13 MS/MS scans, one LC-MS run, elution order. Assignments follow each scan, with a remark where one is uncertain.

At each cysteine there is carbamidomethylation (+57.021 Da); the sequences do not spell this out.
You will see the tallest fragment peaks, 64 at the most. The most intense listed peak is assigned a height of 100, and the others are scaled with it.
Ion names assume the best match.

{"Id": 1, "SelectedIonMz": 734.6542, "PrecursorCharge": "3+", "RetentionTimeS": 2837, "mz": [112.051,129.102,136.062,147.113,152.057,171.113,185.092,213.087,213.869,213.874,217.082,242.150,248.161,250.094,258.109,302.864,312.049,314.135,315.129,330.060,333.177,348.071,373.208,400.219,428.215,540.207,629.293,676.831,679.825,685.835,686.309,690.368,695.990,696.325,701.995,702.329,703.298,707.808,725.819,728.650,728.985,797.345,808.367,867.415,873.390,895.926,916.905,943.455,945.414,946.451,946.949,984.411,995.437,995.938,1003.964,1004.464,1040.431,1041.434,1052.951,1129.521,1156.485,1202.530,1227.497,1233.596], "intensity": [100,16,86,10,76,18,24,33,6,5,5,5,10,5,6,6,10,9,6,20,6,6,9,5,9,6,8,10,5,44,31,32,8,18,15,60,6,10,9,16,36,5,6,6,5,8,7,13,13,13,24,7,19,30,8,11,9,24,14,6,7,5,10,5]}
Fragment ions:
  728.985 precursor-NH3(3+)
  213.087 b2
  690.368 y6
  995.938 y18(2+) M+1
  185.092 a2
  946.949 y18-H3PO4(2+) M+1
  995.437 y18(2+)
  728.650 precursor-H2O(3+)
  701.995 precursor-H3PO4(3+)
  1052.951 y19(2+)
  946.451 y18-H3PO4(2+)
  1004.464 y19-H3PO4(2+) M+1
  707.808 b14-H3PO4(2+)
  314.135 b3
  895.926 y17-H3PO4(2+)
  1003.964 y19-H3PO4(2+)
  916.905 b18-H3PO4(2+)
  808.367 y14(2+)
  867.415 y16-H3PO4(2+)
  873.390 b17-H3PO4(2+)
Assignment: PDTGSEEEGSSRLS[+79.9663]PPHSPR
Estimated confidence: leaning, 70%
Close rivals: PDTGSEEEGSS[+79.9663]RLSPPHSPR, doubtful, 10%; PDTGSEEEGS[+79.9663]SRLSPPHSPR, doubtful, 5%
The site of the modification is ambiguous.
Taxon: Homo sapiens
Neutral mass: 2200.941 Da

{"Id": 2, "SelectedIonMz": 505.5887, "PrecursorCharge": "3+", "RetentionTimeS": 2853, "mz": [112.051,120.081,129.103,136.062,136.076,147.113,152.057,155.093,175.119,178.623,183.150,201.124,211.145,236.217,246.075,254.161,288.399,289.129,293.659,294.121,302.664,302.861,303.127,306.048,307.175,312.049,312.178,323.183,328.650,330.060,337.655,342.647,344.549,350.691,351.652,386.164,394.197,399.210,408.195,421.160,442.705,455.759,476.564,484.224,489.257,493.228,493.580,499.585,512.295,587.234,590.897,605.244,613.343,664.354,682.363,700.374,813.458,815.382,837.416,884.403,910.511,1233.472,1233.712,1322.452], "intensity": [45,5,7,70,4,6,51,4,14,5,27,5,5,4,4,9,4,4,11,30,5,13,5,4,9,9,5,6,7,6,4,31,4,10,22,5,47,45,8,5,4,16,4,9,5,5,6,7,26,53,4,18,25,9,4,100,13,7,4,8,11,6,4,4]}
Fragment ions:
  700.374 y6
  587.234 b5-H2O
  399.210 y3
  342.647 b6-H2O(2+)
  294.121 b5-H2O(2+)
  183.150 internal PI-CO
  512.295 y4
  613.343 y5
  351.652 b6(2+)
  605.244 b5
  455.759 y8(2+)
  175.119 y1
  813.458 y7
  910.511 y8
  350.691 y6(2+)
  307.175 y5(2+)
  254.161 b2
  408.195 b7(2+)
  884.403 b8-H2O
  815.382 b7
  499.585 precursor-H2O(3+)
  323.183 b3-H3PO4
  421.160 b3
  312.178 y2
  211.145 internal PI
  201.124 internal IS
  303.127 b5(2+)
  493.228 b9-H2O(2+)
  302.664 b6-H3PO4(2+)
  682.363 y6-H2O
  442.705 b8-H2O(2+)
Assignment: PRS[+79.9663]PSPISTLSHR
Estimated confidence: confident, 99%
Precursor error: +2.7 ppm
Taxon: Homo sapiens
Neutral mass: 1513.744 Da

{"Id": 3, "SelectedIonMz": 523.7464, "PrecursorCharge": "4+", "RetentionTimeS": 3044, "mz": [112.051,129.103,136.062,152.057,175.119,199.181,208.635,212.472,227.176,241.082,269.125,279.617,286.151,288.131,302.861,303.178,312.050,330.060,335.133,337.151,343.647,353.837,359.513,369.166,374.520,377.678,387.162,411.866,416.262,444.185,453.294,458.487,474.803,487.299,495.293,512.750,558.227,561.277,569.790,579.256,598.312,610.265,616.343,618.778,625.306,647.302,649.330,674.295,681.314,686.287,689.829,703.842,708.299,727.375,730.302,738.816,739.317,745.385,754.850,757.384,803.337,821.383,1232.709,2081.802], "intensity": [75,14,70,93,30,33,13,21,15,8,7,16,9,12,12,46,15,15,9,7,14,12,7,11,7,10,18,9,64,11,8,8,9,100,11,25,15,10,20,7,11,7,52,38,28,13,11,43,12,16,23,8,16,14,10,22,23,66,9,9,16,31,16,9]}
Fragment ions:
  487.299 y4
  745.385 y6
  416.262 y3
  616.343 y5
  303.178 y2
  674.295 b11(2+)
  175.119 y1
  625.306 b11-H3PO4(2+)
  512.750 b9-H3PO4(2+)
  689.829 b12-H3PO4(2+)
  739.317 b12(2+) M+1
  738.816 b12(2+)
  387.162 b3
  279.617 b5(2+)
  686.287 b6
  803.337 b13(2+)
  558.227 b5
  343.647 b6(2+)
  727.375 y6-H2O
  208.635 y3(2+)
  647.302 y10(2+)
  444.185 b4
  598.312 y10-H3PO4(2+)
  561.277 b10-H3PO4(2+)
  730.302 b12-NH3(2+)
  335.133 b6-NH3(2+)
  286.151 y2-NH3
  703.842 y11(2+)
  610.265 b10(2+)
Assignment: DRN[+0.9840]GNQLRS[+79.9663]PQEEALQR
Estimated confidence: fairly confident, 90%
Precursor error: +3.4 ppm
Taxon: Homo sapiens
Neutral mass: 2090.956 Da

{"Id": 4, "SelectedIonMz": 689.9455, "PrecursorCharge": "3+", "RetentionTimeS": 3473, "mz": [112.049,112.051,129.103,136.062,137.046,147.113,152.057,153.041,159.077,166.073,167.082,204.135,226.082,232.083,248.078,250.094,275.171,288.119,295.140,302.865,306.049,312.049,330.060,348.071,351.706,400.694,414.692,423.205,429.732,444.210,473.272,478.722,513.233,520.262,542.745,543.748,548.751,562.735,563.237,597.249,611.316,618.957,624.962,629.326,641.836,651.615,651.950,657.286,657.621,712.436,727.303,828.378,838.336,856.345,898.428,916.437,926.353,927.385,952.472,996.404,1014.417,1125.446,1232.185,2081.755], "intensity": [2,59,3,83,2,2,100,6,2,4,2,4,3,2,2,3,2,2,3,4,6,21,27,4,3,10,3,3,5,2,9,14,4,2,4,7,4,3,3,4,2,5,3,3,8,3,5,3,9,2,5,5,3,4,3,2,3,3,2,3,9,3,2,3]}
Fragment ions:
  478.722 b8-H3PO4(2+)
  1014.417 y10
  473.272 y5
  727.303 y7
  828.378 b7-H3PO4
  204.135 y2
  856.345 y8
  926.353 b7
  563.237 y11-H2O(2+) M+1
  629.326 y7-H3PO4
  657.286 precursor-H3PO4(3+)
  838.336 y8-H2O
  562.735 y11-H2O(2+)
  129.103 y1-H2O
  295.140 b3-H3PO4
  927.385 y9
  414.692 b7-H3PO4(2+)
  1125.446 y11-NH3
  996.404 y10-H2O
  916.437 y10-H3PO4
  167.082 b2-H3PO4
  147.113 y1
  275.171 y3
Assignment: S[+79.9663]PQRS[+79.9663]PLQSAESS[+79.9663]PTAGK
Estimated confidence: fairly confident, 85%
Close rivals: S[+79.9663]PQRS[+79.9663]PLQSAES[+79.9663]SPTAGK, doubtful, 15%
The site of the modification is ambiguous.
Precursor error: +1.7 ppm
Taxon: Homo sapiens
Neutral mass: 2066.815 Da

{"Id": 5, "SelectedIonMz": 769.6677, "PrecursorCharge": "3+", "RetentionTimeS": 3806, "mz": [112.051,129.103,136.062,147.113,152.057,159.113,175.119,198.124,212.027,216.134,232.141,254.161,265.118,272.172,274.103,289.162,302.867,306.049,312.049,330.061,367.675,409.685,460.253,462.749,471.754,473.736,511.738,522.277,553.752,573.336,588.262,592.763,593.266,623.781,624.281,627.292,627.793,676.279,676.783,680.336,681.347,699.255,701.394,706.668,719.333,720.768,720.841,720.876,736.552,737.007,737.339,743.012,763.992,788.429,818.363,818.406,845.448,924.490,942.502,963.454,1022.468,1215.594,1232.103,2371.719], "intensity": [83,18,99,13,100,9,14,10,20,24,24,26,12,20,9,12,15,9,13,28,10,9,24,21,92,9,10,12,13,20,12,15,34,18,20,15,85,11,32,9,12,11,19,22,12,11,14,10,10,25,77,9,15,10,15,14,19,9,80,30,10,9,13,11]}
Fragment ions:
  471.754 y9(2+)
  942.502 y9
  254.161 y2-H2O
  737.007 precursor-H3PO4(3+)
  460.253 y4
  216.134 b2
  462.749 y9-H2O(2+)
  272.172 y2
  573.336 y5
  701.394 y6
  845.448 y8
  763.992 precursor-NH3(3+)
  175.119 y1
  522.277 y10(2+)
  198.124 b2-H2O
  788.429 y7
  1215.594 y12
  274.103 internal N[+0.9840]GT
  924.490 y9-H2O
Assignment: SKS[+79.9663]PAST[+79.9663]SSVN[+0.9840]GTPGSQLSTPR
Estimated confidence: fairly confident, 90%
Precursor error: -0.7 ppm
Taxon: Homo sapiens
Neutral mass: 2305.981 Da

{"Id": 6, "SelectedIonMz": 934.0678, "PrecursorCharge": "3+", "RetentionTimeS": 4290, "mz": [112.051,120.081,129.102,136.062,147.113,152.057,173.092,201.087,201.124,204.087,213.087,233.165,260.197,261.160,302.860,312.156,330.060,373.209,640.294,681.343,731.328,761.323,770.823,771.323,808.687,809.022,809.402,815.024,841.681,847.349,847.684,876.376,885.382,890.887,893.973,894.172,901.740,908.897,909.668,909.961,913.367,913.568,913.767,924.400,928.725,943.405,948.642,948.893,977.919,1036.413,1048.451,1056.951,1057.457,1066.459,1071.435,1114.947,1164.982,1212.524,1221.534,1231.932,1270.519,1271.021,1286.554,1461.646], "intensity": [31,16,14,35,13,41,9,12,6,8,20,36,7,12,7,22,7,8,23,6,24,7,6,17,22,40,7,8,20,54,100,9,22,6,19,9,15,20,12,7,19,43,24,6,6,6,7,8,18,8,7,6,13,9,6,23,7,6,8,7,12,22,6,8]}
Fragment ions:
  847.684 y25(3+) M+1
  847.349 y25(3+)
  233.165 a2
  731.328 y15(2+)
  1114.947 y22(2+)
  1271.021 y25(2+) M+1
  908.897 y18(2+)
  120.081 F immonium
  1270.519 y25(2+)
  261.160 b2
  1221.534 y25-H3PO4(2+)
  1461.646 y15
  809.402 y9
  1071.435 y21(2+)
  681.343 y7
  943.405 y19-H3PO4(2+)
Assignment: FLPDVSASS[+79.9663]PEEPHSDSEGAGSGARPH
Estimated confidence: fairly confident, 85%
Precursor error: +1.5 ppm
Taxon: Homo sapiens
Neutral mass: 2799.182 Da

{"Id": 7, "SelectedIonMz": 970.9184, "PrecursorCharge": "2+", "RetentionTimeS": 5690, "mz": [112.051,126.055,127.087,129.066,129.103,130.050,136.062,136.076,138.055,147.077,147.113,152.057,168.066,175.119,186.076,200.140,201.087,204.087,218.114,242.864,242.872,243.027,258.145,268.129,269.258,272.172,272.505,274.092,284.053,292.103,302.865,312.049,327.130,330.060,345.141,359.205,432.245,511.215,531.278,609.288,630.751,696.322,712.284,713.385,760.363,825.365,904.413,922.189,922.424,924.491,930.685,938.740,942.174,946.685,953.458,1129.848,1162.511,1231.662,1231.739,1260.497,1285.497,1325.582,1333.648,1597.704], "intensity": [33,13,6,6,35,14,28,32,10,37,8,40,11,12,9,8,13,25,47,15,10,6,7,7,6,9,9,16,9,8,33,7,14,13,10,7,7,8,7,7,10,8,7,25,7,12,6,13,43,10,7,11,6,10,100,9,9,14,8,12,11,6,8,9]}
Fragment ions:
  218.114 y2
  922.424 b9
  147.077 y1
  136.076 Y immonium
  327.130 b3-H2O
  130.050 y1-NH3
  201.087 y2-NH3
  345.141 b3
  1162.511 b12-NH3
  511.215 b5-H2O
  432.245 y4
  904.413 b9-H2O
  129.066 y1-H2O
Assignment: ESQPSPPAQEAGYS[+79.9663]TLAQ
Estimated confidence: leaning, 70%
Close rivals: ESQPS[+79.9663]PPAQEAGYSTLAQ, doubtful, 15%
The site of the modification is ambiguous.
Taxon: Homo sapiens
Neutral mass: 1939.822 Da

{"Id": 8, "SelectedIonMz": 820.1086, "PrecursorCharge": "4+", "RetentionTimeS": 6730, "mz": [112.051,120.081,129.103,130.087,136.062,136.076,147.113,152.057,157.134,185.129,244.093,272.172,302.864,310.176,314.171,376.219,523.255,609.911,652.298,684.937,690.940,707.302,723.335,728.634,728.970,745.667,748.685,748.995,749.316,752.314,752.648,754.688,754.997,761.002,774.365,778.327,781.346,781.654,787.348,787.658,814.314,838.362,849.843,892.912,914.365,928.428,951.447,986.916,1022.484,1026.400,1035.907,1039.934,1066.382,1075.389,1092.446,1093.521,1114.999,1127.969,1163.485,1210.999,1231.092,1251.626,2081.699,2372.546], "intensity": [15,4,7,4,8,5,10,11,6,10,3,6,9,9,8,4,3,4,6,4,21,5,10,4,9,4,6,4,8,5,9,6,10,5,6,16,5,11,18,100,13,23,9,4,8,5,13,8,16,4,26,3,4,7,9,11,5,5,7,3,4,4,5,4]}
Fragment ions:
  1035.907 b18(2+)
  838.362 y7
  690.940 b18(3+)
  1022.484 y9
  951.447 y8
  1093.521 y10
  723.335 y6
  147.113 y1
  849.843 b15(2+)
  728.970 b19(3+) M+1
  752.648 b20(3+) M+1
  1092.446 b19(2+)
  986.916 b18-H3PO4(2+)
  914.365 b16(2+)
  129.103 b2(2+)
  1163.485 b21(2+)
  774.365 y7-CH4SO
  652.298 y5
  752.314 b20(3+)
  1127.969 b20(2+)
  130.087 y1-NH3
  376.219 y3
  609.911 b16(3+)
  728.634 b19(3+)
  523.255 y4
Assignment: KKS[+79.9663]EPSS[+79.9663]PDHGSSTIEQDLAALDAEM[+15.9949]TQK picked at isotope +1
Estimated confidence: doubtful, 15%
Close rivals: KKSEPSS[+79.9663]PDHGSS[+79.9663]TIEQDLAALDAEM[+15.9949]TQK picked at isotope +1, doubtful, 15%; KKSEPS[+79.9663]S[+79.9663]PDHGSSTIEQDLAALDAEM[+15.9949]TQK picked at isotope +1, doubtful, 15%; KKSEPSS[+79.9663]PDHGS[+79.9663]STIEQDLAALDAEM[+15.9949]TQK picked at isotope +1, doubtful, 10%
The site of the modification is ambiguous.
Neutral mass: 3276.405 Da (M+1 peak)

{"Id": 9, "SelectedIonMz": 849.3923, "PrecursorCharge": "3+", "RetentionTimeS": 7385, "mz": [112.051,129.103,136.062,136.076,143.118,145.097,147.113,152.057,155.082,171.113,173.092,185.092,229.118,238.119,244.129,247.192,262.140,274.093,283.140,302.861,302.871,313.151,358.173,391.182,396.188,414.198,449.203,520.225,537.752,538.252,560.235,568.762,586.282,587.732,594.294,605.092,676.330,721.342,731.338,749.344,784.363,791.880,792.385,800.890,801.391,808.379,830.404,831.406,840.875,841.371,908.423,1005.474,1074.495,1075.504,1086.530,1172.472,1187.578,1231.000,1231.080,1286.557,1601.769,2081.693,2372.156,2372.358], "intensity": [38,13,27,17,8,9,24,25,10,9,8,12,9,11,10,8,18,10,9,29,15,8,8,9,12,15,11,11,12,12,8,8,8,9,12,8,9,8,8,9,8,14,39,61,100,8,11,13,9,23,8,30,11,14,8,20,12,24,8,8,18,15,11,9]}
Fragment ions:
  801.391 y16-H3PO4(2+) M+1
  800.890 y16-H3PO4(2+)
  1005.474 y9
  147.113 y1
  841.371 y16-NH3(2+)
  1172.472 y10
  262.140 y2
  136.076 Y immonium
  414.198 internal QGLD
  1075.504 y10-H3PO4 M+1
  129.103 y1-H2O
  538.252 y10-H3PO4(2+) M+1
  1187.578 y11-H3PO4
  594.294 y11-H3PO4(2+)
  537.752 y10-H3PO4(2+)
  830.404 b8-H2O
  520.225 y4
  449.203 internal GLDY
  1074.495 y10-H3PO4
  155.082 b2-H2O
  244.129 y2-H2O
  840.875 y16-H2O(2+)
  283.140 b3-H2O
  391.182 y3
  749.344 b7
  145.097 a2
  586.282 b6
  173.092 b2
  358.173 b4
  313.151 internal PSAG
  731.338 b7-H2O
  908.423 y8
Assignment: ATQGLDYVPSAGTIS[+79.9663]PTSSLEEDK
Estimated confidence: confident, 99%
Precursor error: +3.1 ppm
Taxon: Homo sapiens
Neutral mass: 2545.155 Da

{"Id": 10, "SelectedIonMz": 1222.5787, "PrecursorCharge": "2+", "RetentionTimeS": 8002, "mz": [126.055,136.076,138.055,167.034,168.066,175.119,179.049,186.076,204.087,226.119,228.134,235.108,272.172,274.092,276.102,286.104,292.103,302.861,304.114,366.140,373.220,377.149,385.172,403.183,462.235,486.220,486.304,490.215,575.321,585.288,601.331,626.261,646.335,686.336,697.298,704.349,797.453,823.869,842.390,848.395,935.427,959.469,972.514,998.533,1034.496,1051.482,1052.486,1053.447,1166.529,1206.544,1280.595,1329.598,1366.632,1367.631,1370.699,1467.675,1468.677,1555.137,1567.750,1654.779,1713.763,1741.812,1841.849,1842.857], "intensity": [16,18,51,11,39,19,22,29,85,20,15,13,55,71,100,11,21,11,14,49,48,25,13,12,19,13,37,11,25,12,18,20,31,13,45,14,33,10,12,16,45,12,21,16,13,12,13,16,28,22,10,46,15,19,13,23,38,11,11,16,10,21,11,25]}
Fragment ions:
  272.172 y2
  373.220 y3
  1468.677 y13 M+1
  486.304 y4
  797.453 y7
  1467.675 y13
  175.119 y1
  1367.631 y12 M+1
  601.331 y5
  1366.632 y12
  304.114 b3
  704.349 b7
  385.172 b4-H2O
  1052.486 y9 M+1
  686.336 b7-H2O
  585.288 b6-H2O
  403.183 b4
  1051.482 y9
  959.469 b10-H2O
  286.104 b3-H2O
  1841.849 y17
  490.215 b5
Assignment: SSEVSLTSSVTSLDSS[+79.9663]PVDLTPR
Estimated confidence: leaning, 75%
Close rivals: SSEVSLTSSVTSLDS[+79.9663]SPVDLTPR, doubtful, 25%
The site of the modification is ambiguous.
Taxon: Homo sapiens
Neutral mass: 2443.143 Da

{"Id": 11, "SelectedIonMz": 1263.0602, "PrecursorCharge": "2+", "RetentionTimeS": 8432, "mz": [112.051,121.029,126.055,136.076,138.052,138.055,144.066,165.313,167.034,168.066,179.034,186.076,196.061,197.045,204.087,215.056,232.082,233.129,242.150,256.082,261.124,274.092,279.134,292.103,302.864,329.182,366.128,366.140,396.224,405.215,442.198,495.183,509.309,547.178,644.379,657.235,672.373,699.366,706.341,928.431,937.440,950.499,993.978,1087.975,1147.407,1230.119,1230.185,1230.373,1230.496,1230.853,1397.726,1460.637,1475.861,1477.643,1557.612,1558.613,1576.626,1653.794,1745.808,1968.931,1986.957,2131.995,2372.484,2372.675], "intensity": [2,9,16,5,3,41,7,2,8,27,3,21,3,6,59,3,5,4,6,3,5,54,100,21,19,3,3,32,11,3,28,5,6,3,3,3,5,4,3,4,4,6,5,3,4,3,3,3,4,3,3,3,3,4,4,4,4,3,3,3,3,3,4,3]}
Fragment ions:
  279.134 y2
  442.198 y3
  396.224 internal PGLQ
  950.499 y8
  509.309 internal PGLQI
  242.150 b2
  261.124 y2-H2O
  672.373 internal PGLQIY
  136.076 Y immonium
  1477.643 b15-H3PO4
  1558.613 b15-H2O M+1
  1557.612 b15-H2O
  706.341 b6
  405.215 internal QIY
  329.182 b3
Assignment: LQSTEFSPSGSETGS[+79.9663]PGLQIYPY
Estimated confidence: tentative, 45%
Close rivals: LQSTEFS[+79.9663]PSGSETGSPGLQIYPY, doubtful, 15%; LQSTEFSPSGS[+79.9663]ETGSPGLQIYPY, doubtful, 10%; LQSTEFSPSGSET[+79.9663]GSPGLQIYPY, doubtful, 10%
The site of the modification is ambiguous.
Taxon: Homo sapiens
Neutral mass: 2524.106 Da

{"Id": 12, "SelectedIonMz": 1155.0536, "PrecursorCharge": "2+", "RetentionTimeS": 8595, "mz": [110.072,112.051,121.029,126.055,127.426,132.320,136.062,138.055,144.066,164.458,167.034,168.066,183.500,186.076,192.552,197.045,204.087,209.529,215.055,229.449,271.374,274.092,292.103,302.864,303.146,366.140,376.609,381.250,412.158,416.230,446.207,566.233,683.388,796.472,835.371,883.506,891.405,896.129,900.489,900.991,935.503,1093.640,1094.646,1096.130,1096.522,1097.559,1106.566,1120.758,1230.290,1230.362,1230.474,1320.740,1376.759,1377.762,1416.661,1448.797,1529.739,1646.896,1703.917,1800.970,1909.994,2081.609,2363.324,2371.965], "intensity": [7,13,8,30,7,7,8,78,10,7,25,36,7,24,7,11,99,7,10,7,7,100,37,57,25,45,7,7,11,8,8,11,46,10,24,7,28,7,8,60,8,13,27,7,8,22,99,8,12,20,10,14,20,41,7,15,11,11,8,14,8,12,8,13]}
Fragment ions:
  683.388 y6
  303.146 y2
  835.371 b12-H3PO4
  1376.759 y13
  1093.640 y10
  412.158 b7-H3PO4
  566.233 b9-H3PO4
  796.472 y7
  416.230 y3
  900.489 y18(2+)
  110.072 H immonium
  883.506 y8
Assignment: GGGGGGS[+79.9663]PGPTAGPEPLSLPGILHF
Estimated confidence: fairly confident, 90%
Precursor error: +1.6 ppm
Taxon: Homo sapiens
Neutral mass: 2308.093 Da

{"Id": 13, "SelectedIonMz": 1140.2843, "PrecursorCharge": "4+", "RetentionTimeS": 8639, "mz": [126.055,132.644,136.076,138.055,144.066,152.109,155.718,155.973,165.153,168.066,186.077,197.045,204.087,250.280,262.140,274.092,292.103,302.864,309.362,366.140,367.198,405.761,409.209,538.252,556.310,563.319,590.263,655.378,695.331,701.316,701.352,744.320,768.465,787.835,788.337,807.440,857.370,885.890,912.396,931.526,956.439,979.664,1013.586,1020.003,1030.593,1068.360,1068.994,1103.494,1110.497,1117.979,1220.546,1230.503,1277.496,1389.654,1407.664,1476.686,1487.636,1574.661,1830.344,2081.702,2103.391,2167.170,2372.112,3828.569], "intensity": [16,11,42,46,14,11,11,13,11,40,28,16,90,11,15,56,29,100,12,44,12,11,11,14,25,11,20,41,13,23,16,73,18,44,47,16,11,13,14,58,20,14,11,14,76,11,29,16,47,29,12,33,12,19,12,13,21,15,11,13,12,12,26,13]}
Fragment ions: nothing assigned
Assignment: not identified
Neutral mass: 4557.108 Da

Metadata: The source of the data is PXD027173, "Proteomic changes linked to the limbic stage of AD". The sample was obtained from Homo sapiens. Recorded for this sample: material: brain tissue, entorhinal cortex; clinical group: Alzheimer's disease (Braak stage III-IV); extract: Fe(III)-IMAC phosphopeptide enrichment. The digest was prepared with trypsin. Instrument: Q Exactive HF (fragmentation by HCD).